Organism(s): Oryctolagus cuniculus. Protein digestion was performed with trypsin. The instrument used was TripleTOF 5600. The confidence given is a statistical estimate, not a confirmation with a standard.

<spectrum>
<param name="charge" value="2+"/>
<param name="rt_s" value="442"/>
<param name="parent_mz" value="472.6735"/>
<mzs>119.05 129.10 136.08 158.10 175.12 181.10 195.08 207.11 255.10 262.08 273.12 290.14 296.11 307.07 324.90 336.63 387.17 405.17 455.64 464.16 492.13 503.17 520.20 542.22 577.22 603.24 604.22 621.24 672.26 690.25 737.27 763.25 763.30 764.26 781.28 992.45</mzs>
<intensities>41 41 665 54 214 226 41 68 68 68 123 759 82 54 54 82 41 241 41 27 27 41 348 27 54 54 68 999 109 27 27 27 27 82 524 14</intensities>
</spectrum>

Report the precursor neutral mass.
Taking the proton mass 1.00728 off the m/z and then multiplying by 2 gives 943.332 Da.

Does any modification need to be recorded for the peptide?
Yes, this peptide has carbamidomethylation on C2.

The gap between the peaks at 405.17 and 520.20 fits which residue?
Spacing 115.03 -> aspartate (D), residue mass 115.03.

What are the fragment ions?
175.12 y1 +R, 290.14 y2 +D, 405.17 y3 +D, 520.20 y4 +D, 621.24 y5 +T, 781.28 y6 +C[Carbamidomethyl], 273.12 y2-17, 503.17 y4-17, 603.24 y5-18, 604.22 y5-17, 296.11 a2, 464.16 precursor-17^2, 262.08 internal C[Carbamidomethyl]T, 136.08 immonium Y

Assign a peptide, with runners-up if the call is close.
1. YC[Carbamidomethyl]TDDDR (prob. 0.99)

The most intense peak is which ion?
The identity of the m/z 621.24 peak is y5: the last 5 residues (TDDDR), charge 1+.

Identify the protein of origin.
Epididymal protein 52 (EP52-c1, O97690), residues 418 to 424; the same sequence is also encoded elsewhere (other genes: 3).

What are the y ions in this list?
y1, y2, y3, y4, y5 and y6.

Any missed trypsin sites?
Missed sites: 0.